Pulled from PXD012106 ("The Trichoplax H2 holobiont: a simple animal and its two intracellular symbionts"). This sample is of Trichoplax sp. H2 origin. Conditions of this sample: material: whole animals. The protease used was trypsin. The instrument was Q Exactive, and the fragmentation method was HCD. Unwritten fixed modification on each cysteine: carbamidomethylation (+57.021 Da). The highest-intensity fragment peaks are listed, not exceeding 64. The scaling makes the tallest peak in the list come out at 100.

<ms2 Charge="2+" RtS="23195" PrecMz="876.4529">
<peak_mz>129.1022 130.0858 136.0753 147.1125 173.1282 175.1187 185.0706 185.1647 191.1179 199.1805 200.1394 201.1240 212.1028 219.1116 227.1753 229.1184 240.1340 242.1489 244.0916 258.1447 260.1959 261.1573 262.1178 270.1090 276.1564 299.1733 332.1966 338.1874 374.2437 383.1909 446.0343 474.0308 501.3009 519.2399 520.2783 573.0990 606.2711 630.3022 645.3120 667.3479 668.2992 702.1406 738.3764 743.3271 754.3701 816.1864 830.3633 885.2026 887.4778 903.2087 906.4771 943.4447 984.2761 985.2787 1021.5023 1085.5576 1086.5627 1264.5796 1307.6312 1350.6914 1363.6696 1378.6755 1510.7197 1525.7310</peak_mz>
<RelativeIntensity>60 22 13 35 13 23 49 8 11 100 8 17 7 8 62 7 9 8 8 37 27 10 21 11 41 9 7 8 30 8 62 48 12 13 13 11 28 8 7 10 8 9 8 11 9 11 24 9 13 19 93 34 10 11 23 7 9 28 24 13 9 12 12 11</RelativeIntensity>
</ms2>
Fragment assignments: y1 +K 147.1125, y2 +I 260.1959, y4 +ME 520.2783, y5 +F 667.3479, y6 +A 738.3764, y8 +PA 906.4771, y9 +D 1021.5023, y12 +GTQ 1307.6312, y13 +A 1378.6755, y14 +F 1525.7310, b2 +LI 227.1753, b3 +F 374.2437, b11 1085.5576, b13 +FM 1363.6696, y1-H2O 129.1022, y1-NH3 130.0858, y12-H2O++ 645.3120, y14-H2O++ 754.3701, a2 199.1805, internal-PAA 240.1340, internal-IFA 332.1966, b11 13C 1086.5627
Likeliest peptide: LIFAGTQDPAAFMEIK, secure
Mods: none
Elemental formula: C81H126N18O23S
Precursor error: -2.9 ppm
Bonds covered: 11 of 15
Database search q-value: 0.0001
From protein: L-dopachrome isomerase (TRIADDRAFT_53604, B3RPN6)
Location: 48-63
Observed mass: 1750.891 Da
Order taken from the database: G5-Q7, P9-A10